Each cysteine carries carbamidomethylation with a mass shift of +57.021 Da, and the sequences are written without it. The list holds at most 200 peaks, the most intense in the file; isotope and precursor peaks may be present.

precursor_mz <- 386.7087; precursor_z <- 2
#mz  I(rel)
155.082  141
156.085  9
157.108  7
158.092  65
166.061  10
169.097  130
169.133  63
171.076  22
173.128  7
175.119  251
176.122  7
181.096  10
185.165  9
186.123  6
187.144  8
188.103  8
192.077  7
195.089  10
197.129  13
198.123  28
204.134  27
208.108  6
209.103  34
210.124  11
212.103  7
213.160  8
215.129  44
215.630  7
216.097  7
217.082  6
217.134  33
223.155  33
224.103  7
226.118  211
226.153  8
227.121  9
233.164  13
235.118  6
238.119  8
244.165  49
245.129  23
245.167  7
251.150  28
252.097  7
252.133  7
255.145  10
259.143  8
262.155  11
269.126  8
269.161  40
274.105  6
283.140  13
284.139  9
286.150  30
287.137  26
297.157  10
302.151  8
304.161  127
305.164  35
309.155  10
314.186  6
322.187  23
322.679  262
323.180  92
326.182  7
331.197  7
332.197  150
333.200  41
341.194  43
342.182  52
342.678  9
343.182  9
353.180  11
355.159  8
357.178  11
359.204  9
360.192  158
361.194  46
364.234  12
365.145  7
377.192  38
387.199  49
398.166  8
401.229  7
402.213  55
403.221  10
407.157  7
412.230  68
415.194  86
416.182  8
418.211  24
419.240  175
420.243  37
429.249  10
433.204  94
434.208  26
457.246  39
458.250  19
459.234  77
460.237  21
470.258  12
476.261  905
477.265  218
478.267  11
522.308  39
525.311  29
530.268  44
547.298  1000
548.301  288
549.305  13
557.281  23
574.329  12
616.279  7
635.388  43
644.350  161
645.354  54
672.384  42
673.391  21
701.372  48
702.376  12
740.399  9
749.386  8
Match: AGPAGPFR, 0.99
Modifications: none | Calculated monoisotopic mass: 771.4028 Da | Explained intensity: 69% | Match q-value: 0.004 | Precursor neutral mass: 771.403 Da
Marked peaks:
- 547.298: y5
- 476.261: y4
- 548.301: y5 isotope
- 322.679: y6^2
- 175.119: y1
- 477.265: y4 isotope
- 226.118: b3
- 419.240: y3
- 644.350: y6
- 155.082: int(GP)
- 169.097: int(PA)
- 323.180: y6^2 isotope
- 459.234: y4-NH3
- 158.092: y1-NH3
- 402.213: y3-NH3
- 645.354: y6 isotope
- 701.372: y7
- 530.268: y5-NH3
- 269.161: a4
- 420.243: y3 isotope
- 217.134: int(PF-CO)
- 198.123: a3
- 322.187: y2
- 245.129: int(PF)
- 460.237: y4-NH3 isotope
- 458.250: y4-H2O
- 283.140: int(GPAG)
- 549.305: y5 2nd isotope
- 702.376: y7 isotope
- 478.267: y4 2nd isotope
- 297.157: b4
- 156.085: int(GP) isotope
- 342.678: y7-NH3^2
- 227.121: b3 isotope
- 302.151: int(GPF)
- 176.122: y1 isotope
- 401.229: y3-H2O
- 157.108: y1-H2O
- 208.108: b3-H2O

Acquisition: Species sampled: Nitrospira marina Nb-295. Recorded for this sample: strain: Nb-295; material: cells. Digestion of the proteins employed trypsin. Instrument = Q Exactive.